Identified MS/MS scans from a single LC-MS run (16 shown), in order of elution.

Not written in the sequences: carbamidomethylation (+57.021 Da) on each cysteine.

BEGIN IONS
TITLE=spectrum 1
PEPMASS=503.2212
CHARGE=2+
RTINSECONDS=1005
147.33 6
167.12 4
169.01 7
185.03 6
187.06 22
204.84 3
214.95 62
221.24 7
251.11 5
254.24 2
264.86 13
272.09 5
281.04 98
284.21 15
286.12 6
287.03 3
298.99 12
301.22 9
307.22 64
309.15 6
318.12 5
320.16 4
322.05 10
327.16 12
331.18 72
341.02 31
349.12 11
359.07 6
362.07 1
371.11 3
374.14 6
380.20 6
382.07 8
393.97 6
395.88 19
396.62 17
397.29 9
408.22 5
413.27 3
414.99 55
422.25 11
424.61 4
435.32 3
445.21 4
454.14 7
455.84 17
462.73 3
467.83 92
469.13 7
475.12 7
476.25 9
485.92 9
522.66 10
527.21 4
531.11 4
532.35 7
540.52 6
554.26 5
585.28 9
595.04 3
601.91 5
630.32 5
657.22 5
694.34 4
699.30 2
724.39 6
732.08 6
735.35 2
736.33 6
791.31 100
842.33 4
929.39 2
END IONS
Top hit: VDPSNADCK
ID confidence: 99%
PTMs: only the fixed ones
Protein's organism: Leishmania donovani
Residues the ladder does not order: V1-D2, S4-A6
Identified fragments:
147.33,y1
187.06,a2
214.95,b2
284.21,a3
307.22,y2
396.62,y7++
422.25,y3
475.12,y4-H2O
476.25,y4-NH3
694.34,y6
699.30,b7
791.31,y7
842.33,b8-NH3

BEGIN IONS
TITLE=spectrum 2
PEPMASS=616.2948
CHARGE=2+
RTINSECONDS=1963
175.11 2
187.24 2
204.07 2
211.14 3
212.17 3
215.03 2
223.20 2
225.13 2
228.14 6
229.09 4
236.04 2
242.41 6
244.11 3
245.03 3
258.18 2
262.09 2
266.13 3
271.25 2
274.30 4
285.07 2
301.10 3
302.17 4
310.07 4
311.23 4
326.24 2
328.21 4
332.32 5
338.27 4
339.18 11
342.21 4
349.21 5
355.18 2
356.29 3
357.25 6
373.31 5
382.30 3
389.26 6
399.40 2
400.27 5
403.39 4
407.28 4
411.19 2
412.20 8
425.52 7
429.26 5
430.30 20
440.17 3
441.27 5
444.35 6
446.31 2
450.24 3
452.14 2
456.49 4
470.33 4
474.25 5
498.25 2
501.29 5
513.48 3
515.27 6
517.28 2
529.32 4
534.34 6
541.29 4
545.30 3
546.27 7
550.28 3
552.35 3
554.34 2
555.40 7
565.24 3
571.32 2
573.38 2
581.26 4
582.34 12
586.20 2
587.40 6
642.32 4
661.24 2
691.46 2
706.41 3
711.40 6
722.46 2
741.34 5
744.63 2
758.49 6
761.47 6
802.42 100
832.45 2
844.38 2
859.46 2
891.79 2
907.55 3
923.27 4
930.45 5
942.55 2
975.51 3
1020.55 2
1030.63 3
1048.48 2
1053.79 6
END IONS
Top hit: SDVQPACTPTR
ID confidence: 99%
PTMs: only the fixed ones
Protein's organism: Leishmania donovani
Residues the ladder does not order: S1-V3, P5-C7, P9-R11
Identified fragments:
258.18,y2-H2O
274.30,a3
302.17,b3
356.29,y3-NH3
373.31,y3
412.20,b4-H2O
430.30,b4
474.25,y4
741.34,b7-NH3
758.49,b7
802.42,y7
859.46,b8
930.45,y8

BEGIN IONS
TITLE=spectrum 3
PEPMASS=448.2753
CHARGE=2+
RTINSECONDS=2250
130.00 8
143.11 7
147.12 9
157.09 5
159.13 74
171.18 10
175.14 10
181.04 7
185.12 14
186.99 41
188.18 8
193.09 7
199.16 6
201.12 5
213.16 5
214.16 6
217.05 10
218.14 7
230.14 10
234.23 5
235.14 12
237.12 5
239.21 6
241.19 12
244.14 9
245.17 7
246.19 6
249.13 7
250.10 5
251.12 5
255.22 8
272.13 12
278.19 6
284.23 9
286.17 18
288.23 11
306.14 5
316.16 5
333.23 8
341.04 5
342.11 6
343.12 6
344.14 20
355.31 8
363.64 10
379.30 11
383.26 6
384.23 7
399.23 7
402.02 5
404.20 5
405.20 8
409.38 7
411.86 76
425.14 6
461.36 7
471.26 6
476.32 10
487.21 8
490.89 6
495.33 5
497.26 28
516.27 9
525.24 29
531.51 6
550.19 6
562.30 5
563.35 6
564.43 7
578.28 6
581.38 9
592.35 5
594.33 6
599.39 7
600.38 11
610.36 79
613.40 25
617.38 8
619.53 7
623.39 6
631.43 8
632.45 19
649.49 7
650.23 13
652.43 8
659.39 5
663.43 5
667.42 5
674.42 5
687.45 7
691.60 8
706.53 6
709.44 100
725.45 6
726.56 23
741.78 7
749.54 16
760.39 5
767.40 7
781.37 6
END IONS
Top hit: SVVLNVHK
ID confidence: 99%
PTMs: none
Residues the ladder does not order: S1-V2
Identified fragments:
147.12,y1
159.13,a2
186.99,b2
284.23,y2
286.17,b3
355.31,y6++
383.26,y3
399.23,b4
495.33,b5-H2O
497.26,y4
594.33,b6-H2O
610.36,y5
709.44,y6
749.54,b7

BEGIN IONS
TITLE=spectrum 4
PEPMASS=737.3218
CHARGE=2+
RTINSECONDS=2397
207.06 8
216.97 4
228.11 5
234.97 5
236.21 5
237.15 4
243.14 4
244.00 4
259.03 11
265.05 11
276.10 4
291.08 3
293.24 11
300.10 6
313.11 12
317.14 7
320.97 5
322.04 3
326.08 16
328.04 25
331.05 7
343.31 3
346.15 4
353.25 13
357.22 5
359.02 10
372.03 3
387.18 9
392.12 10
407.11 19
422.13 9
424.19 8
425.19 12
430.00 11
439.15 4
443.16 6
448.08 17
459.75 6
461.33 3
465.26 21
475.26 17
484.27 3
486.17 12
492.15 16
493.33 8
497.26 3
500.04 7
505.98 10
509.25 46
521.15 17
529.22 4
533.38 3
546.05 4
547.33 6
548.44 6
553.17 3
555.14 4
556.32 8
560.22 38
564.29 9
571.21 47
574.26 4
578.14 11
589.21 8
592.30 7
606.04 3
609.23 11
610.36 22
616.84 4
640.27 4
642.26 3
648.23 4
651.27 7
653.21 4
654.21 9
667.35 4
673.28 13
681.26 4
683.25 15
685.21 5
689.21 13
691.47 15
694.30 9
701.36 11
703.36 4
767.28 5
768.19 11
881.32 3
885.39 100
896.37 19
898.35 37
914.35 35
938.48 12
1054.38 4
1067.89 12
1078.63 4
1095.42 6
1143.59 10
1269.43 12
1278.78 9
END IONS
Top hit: ENSEEPVEPQCR
ID confidence: 99%
PTMs: only the fixed ones
Residues the ladder does not order: E1-S3, P6-V7, P9-R12
Identified fragments:
313.11,b3-H2O
317.14,y2-H2O
331.05,b3
560.22,y4
571.21,b5-H2O
589.21,b5
689.21,y5
767.28,b7-H2O
768.19,b7-NH3
885.39,y7
896.37,b8-H2O
914.35,b8
1143.59,y9

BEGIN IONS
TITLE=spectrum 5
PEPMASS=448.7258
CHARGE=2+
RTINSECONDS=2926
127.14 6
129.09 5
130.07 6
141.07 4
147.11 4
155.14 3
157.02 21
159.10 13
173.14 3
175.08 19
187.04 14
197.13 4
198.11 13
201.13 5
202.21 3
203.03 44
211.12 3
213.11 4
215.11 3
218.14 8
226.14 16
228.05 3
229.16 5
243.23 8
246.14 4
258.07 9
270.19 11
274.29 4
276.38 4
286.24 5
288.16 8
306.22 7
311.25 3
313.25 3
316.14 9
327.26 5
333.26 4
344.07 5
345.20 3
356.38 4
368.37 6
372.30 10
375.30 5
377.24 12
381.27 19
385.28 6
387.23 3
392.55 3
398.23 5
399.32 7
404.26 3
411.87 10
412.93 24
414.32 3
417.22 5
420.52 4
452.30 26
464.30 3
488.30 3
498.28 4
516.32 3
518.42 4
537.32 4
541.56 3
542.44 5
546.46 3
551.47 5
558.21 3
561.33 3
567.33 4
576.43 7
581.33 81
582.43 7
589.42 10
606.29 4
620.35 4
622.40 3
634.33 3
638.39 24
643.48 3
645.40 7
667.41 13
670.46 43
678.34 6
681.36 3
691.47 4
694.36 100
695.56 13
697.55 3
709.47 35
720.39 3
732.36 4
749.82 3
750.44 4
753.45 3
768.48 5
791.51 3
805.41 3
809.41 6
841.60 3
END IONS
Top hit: SDIEAYAK
ID confidence: 99%
PTMs: none
Residues the ladder does not order: none
Identified fragments:
129.09,y1-H2O
130.07,y1-NH3
147.11,y1
175.08,a2
201.13,y2-NH3
203.03,b2
218.14,y2
288.16,a3
316.14,b3
381.27,y3
452.30,y4
498.28,b5-H2O
516.32,b5
581.33,y5
582.43,y5 M+1
694.36,y6
732.36,b7-H2O
809.41,y7

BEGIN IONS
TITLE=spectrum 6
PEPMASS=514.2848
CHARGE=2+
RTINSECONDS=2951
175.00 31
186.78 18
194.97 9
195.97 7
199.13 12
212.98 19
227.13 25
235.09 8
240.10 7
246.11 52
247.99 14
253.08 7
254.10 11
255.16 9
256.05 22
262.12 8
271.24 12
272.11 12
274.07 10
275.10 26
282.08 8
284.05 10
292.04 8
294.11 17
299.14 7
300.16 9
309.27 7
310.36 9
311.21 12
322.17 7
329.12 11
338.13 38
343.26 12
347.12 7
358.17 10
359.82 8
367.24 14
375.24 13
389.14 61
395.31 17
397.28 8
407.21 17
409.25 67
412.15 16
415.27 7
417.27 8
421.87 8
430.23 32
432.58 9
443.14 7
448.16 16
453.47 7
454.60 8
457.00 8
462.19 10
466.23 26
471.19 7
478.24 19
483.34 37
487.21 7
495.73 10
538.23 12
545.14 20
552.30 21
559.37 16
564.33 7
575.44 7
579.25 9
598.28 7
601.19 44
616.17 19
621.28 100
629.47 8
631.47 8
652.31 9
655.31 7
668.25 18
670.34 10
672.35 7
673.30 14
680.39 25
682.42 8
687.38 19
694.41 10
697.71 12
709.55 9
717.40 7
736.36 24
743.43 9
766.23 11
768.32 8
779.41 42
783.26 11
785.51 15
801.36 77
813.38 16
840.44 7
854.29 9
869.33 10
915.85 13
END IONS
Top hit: ILGGAADTPGR
ID confidence: 99%
PTMs: none
Residues the ladder does not order: P9-G10
Identified fragments:
175.00,y1
199.13,a2
227.13,b2
256.05,a3
284.05,b3
311.21,y3-H2O
329.12,y3
412.15,b5 or y4-H2O
430.23,y4
483.34,b6
545.14,y5
616.17,y6
687.38,y7
801.36,y9

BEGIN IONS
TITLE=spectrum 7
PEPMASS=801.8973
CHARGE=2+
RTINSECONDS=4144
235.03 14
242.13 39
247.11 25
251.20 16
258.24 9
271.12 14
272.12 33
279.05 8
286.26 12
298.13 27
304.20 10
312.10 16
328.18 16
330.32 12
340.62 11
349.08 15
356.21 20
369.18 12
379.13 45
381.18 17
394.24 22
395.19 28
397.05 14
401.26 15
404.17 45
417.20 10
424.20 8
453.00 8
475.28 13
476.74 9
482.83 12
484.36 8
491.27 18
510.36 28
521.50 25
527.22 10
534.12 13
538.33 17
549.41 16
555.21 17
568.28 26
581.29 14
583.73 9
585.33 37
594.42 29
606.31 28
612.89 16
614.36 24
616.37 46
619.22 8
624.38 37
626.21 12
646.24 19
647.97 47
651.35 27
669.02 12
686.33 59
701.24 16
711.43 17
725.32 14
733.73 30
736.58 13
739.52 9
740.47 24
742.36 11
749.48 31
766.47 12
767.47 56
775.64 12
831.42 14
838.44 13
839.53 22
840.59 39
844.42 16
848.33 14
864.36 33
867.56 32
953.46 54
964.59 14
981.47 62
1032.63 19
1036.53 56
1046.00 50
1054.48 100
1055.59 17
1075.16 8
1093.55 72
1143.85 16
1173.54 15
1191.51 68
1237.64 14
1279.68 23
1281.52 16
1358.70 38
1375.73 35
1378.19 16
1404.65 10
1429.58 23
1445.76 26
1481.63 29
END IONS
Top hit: LNPSHTDVDLYNSK
ID confidence: 99%
PTMs: none
Residues the ladder does not order: L1-N2, P3-S4, L10-K14
Identified fragments:
394.24,b4-H2O
395.19,b4-NH3
549.41,b5
606.31,y5-H2O
624.38,y5
838.44,y7
864.36,b8
953.46,y8
1054.48,y9
1055.59,y9 M+1
1173.54,y10-H2O
1191.51,y10
1237.64,b11-H2O
1375.73,y12

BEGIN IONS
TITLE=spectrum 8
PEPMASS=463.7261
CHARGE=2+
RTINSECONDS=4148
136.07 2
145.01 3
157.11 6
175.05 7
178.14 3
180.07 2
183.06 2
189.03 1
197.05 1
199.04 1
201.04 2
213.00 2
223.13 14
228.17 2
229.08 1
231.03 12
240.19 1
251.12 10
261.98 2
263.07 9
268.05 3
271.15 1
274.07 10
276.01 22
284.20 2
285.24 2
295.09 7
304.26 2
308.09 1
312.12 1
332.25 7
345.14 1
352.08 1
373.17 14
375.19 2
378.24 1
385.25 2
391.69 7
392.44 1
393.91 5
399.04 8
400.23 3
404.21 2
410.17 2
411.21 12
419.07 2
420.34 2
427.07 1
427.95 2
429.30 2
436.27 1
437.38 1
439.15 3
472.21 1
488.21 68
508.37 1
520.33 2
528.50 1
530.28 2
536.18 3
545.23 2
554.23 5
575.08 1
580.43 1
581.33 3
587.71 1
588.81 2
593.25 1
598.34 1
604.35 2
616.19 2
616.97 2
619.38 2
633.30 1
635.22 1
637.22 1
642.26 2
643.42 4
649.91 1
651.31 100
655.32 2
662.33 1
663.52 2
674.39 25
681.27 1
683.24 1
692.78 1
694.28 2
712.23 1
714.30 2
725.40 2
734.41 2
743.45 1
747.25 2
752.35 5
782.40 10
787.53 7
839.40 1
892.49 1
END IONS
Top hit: SGMYDVVR
ID confidence: 99%
PTMs: none
Residues the ladder does not order: S1-G2
Identified fragments:
145.01,b2
157.11,y1-H2O
175.05,y1
274.07,y2
276.01,b3
373.17,y3
391.69,y6++
411.21,y7-H2O++ or a4
439.15,b4
488.21,y4
536.18,b5-H2O
554.23,b5
651.31,y5
752.35,b7
782.40,y6

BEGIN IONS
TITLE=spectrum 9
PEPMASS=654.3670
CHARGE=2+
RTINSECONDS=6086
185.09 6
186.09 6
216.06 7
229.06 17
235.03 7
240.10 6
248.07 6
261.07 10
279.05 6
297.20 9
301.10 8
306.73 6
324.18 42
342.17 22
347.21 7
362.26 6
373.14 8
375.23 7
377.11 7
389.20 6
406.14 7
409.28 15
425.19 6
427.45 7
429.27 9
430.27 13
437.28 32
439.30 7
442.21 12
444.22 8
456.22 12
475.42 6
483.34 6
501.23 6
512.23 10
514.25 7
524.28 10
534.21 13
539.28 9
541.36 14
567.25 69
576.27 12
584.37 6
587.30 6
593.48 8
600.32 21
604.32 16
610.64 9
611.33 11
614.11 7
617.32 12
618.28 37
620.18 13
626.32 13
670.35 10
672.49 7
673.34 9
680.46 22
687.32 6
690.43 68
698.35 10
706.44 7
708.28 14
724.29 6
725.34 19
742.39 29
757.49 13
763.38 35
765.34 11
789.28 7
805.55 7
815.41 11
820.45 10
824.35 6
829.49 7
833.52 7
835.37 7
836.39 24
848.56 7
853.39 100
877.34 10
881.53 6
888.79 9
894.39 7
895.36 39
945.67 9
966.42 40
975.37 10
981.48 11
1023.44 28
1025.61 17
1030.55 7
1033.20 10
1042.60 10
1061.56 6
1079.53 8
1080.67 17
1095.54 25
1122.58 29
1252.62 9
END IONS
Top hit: EVILYNTNITK
ID confidence: 99%
PTMs: none
Residues the ladder does not order: E1-V2, N8-I9, T10-K11
Identified fragments:
229.06,b2
248.07,y2
324.18,b3-H2O
342.17,b3
437.28,b4-H2O
576.27,y5
600.32,b5-H2O
618.28,b5
673.34,y6-NH3
690.43,y6
815.41,b7-H2O
833.52,b7
835.37,y7-H2O
836.39,y7-NH3
853.39,y7
966.42,y8
1042.60,b9-H2O
1061.56,y9-H2O
1079.53,y9

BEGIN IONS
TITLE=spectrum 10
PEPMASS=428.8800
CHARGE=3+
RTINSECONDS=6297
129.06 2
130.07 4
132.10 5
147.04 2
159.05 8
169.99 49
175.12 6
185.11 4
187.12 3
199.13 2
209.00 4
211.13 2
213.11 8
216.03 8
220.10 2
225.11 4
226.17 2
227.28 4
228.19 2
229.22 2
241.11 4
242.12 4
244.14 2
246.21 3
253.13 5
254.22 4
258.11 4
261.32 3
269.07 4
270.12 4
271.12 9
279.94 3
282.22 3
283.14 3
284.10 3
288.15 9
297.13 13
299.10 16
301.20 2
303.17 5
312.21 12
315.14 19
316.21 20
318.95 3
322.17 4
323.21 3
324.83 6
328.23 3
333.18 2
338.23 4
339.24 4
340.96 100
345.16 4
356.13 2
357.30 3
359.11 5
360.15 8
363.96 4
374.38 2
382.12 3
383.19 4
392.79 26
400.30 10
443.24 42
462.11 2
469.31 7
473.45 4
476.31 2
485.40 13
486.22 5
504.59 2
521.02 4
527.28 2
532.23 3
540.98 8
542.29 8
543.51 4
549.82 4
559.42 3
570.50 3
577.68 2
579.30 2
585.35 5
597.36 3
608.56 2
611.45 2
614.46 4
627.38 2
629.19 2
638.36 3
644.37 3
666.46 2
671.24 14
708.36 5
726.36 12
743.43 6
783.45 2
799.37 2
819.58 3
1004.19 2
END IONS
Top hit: WEGIQEVMHR
ID confidence: 99%
PTMs: none
Residues the ladder does not order: G3-I4
Identified fragments:
175.12,y1
288.15,a2
312.21,y2
316.21,b2
345.16,a3
400.30,y6++
443.24,y3
485.40,y8++
540.98,y9-H2O++
542.29,y4
549.82,y9++
671.24,y5
726.36,b6-NH3
743.43,b6
799.37,y6

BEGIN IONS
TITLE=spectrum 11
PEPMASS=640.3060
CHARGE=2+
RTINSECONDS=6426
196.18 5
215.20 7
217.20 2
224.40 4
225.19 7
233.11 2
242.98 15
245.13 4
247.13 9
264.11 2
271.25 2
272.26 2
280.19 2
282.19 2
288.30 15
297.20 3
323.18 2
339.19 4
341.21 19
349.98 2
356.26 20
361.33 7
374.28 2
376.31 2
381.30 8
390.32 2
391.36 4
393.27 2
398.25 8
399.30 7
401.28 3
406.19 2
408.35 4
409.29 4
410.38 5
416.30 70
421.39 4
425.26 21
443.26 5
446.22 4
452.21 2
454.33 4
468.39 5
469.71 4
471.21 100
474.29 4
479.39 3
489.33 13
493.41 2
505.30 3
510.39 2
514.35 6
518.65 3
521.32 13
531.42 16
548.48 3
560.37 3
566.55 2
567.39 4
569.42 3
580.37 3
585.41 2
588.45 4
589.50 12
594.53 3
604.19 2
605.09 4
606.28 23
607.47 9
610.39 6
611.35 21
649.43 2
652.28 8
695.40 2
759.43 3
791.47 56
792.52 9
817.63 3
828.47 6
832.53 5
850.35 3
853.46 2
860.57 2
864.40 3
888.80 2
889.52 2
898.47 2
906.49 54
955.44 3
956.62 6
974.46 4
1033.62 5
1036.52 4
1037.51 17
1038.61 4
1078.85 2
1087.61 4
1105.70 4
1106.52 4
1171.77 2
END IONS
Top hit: ELMDYPDQIR
ID confidence: 99%
PTMs: none
Residues the ladder does not order: E1-L2, I9-R10
Identified fragments:
215.20,a2
225.19,b2-H2O
271.25,y2-NH3
288.30,y2
356.26,b3-H2O
374.28,b3
398.25,y3-H2O
416.30,y3
471.21,b4-H2O
489.33,b4
514.35,y4-NH3
531.42,y4
610.39,y5-H2O
611.35,y5-NH3
652.28,b5
791.47,y6
792.52,y6 M+1
864.40,b7
889.52,y7-NH3
906.49,y7
974.46,b8-H2O
1037.51,y8
1038.61,y8 M+1
1087.61,b9-H2O

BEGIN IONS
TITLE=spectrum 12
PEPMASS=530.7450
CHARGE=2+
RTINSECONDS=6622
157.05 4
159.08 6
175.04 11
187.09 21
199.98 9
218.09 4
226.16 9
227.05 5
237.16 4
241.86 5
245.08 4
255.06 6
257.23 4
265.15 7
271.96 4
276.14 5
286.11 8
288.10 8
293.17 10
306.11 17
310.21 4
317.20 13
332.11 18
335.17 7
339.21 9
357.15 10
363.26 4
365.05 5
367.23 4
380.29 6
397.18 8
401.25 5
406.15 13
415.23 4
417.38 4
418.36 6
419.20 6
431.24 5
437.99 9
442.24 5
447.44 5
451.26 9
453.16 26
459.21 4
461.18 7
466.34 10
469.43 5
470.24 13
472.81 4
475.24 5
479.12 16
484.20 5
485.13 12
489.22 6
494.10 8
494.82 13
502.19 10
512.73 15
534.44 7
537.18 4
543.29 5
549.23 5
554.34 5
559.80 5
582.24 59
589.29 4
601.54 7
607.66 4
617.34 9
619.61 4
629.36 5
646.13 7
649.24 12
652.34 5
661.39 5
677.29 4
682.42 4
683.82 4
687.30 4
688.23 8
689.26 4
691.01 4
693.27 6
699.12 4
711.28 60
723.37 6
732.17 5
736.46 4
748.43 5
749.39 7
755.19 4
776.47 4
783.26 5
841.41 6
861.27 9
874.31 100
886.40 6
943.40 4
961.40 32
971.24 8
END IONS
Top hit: VSYEEFMR
ID confidence: 99%
PTMs: none
Residues the ladder does not order: none
Identified fragments:
157.05,y1-H2O
159.08,a2
175.04,y1
187.09,b2
288.10,y2-H2O
306.11,y2
332.11,b3-H2O
453.16,y3
461.18,b4-H2O
479.12,b4
582.24,y4
693.27,y5-H2O
711.28,y5
755.19,b6
874.31,y6
886.40,b7
943.40,y7-H2O
961.40,y7

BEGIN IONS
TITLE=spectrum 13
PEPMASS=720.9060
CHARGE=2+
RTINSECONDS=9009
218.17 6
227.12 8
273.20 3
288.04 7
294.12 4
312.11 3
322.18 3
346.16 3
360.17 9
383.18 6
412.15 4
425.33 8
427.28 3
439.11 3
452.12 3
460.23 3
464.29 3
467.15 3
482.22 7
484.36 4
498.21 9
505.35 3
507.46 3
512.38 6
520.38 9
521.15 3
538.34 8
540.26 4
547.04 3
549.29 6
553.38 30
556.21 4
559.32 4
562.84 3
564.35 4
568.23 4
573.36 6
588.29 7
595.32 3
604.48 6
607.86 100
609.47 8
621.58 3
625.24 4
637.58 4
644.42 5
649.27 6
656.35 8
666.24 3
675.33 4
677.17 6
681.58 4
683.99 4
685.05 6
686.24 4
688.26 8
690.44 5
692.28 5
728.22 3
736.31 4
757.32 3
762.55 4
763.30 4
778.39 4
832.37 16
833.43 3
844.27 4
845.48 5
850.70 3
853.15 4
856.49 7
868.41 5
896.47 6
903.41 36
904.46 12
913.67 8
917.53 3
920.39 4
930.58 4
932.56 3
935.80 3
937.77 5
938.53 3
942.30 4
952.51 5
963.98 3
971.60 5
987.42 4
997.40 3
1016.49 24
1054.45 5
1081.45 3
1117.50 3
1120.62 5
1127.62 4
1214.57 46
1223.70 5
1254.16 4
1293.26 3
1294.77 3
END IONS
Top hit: LIPTLADEVEAAAK
ID confidence: 99%
PTMs: none
Residues the ladder does not order: D7-E8
Identified fragments:
218.17,y2
227.12,b2
360.17,y4
425.33,b4
520.38,b5-H2O
538.34,b5
588.29,y6
607.86,y12++
609.47,b6
832.37,y8
833.43,y8 M+1
903.41,y9
904.46,y9 M+1
952.51,b9
1016.49,y10
1081.45,b10
1117.50,y11
1214.57,y12
1223.70,b12
1294.77,b13

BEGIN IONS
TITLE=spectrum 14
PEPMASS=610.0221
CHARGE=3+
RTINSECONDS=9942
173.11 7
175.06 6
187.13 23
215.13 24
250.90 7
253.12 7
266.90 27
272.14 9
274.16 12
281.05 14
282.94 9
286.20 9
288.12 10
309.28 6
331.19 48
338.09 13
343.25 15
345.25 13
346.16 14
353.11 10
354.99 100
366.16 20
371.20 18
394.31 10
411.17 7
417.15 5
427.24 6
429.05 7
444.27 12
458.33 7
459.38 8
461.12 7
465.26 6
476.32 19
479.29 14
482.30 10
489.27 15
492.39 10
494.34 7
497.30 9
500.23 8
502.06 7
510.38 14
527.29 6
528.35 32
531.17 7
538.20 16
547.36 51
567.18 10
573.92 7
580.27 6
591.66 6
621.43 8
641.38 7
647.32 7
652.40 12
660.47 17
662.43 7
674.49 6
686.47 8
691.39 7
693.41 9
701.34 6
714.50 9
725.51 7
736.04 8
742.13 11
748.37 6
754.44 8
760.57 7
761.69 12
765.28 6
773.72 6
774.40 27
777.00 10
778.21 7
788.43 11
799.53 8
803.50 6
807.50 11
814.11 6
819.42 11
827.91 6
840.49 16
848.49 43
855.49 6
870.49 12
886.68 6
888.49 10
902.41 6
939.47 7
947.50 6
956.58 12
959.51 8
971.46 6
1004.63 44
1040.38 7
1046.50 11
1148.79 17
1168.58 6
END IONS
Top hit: TITLVPTGGLTNIAMAVR
ID confidence: 99%
PTMs: none
Residues the ladder does not order: T1-I2, T3-V5, P6-G9, L10-T11
Identified fragments:
173.11,y3++
175.06,y1
187.13,a2
215.13,b2
274.16,y2
288.12,a3
331.19,y6++
345.25,y3
476.32,y4
510.38,b5-H2O
528.35,b5
547.36,y5
641.38,b13++
660.47,y6
774.40,y7
807.50,y16++
840.49,b9
1168.58,b12

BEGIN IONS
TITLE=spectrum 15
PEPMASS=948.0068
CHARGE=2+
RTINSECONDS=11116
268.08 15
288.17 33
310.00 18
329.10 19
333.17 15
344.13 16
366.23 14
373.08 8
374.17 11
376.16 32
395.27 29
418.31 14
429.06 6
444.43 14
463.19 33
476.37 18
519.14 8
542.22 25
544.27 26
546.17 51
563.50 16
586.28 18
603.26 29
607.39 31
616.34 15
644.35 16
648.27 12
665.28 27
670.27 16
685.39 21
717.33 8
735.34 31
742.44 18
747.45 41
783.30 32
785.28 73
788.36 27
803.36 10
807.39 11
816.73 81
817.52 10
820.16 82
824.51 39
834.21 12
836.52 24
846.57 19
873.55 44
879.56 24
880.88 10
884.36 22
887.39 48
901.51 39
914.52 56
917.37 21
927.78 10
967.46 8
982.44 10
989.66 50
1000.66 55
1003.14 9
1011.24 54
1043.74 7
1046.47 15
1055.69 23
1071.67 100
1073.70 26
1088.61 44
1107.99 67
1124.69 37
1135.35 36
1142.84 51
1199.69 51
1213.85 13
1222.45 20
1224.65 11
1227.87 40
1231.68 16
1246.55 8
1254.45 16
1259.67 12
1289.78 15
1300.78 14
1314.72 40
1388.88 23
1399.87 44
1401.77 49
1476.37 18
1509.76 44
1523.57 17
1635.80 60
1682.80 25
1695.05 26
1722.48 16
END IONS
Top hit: MYAAGSTAAAIATVENLLK
ID confidence: 99%
PTMs: none
Residues the ladder does not order: M1-A3, A4-G5, T13-V14, E15-N16, L18-K19
Identified fragments:
366.23,b3
373.08,y3
476.37,b5-H2O
607.39,y12++
616.34,y5
735.34,b8-H2O
816.73,y7
824.51,b9
887.39,y8
1000.66,y9
1071.67,y10
1142.84,y11
1213.85,y12
1314.72,y13
1401.77,y14
1635.80,b17

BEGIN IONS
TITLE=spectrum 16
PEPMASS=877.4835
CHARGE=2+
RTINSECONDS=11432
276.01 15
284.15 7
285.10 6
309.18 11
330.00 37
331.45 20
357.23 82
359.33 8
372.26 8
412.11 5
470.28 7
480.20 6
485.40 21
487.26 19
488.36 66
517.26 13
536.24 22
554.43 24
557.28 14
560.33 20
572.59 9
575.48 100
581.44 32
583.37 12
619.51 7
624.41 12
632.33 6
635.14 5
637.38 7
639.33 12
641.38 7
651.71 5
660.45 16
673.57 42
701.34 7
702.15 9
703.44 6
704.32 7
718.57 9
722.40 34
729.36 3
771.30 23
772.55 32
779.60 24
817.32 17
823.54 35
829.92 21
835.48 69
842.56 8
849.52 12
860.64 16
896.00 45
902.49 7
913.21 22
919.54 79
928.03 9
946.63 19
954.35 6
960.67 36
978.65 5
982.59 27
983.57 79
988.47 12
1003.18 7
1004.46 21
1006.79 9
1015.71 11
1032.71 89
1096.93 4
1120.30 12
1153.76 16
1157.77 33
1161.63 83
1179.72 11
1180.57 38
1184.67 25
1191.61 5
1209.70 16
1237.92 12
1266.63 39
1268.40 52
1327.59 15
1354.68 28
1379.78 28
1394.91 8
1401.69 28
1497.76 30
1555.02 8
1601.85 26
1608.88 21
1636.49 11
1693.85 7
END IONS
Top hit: VTSLEEIFLFSMPIK
ID confidence: 90%
PTMs: none
Residues the ladder does not order: V1-I7, P13-K15
Identified fragments:
357.23,y3
470.28,y4-H2O
488.36,y4
557.28,y5-H2O
575.48,y5
641.38,b6-H2O
704.32,y6-H2O
722.40,y6
772.55,b7
835.48,y7
902.49,b8-NH3
919.54,b8
982.59,y8
1032.71,b9
1161.63,b10-H2O
1179.72,b10
1266.63,b11
1379.78,b12-H2O

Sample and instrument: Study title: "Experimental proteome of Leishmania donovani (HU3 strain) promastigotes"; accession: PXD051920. The biological source of the sample is Leishmania donovani. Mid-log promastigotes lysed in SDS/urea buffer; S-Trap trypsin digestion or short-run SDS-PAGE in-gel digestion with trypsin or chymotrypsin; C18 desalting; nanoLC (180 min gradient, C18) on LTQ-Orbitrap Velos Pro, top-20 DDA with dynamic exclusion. The sample: strain: HU3; material: promastigote cells; time: mid-logarithmic growth phase; medium: RPMI with 10% fetal bovine serum and hemin. Digestion protease: trypsin. The instrument was LTQ Orbitrap Velos. Low-resolution MS/MS; allow 0.5 m/z on fragment masses.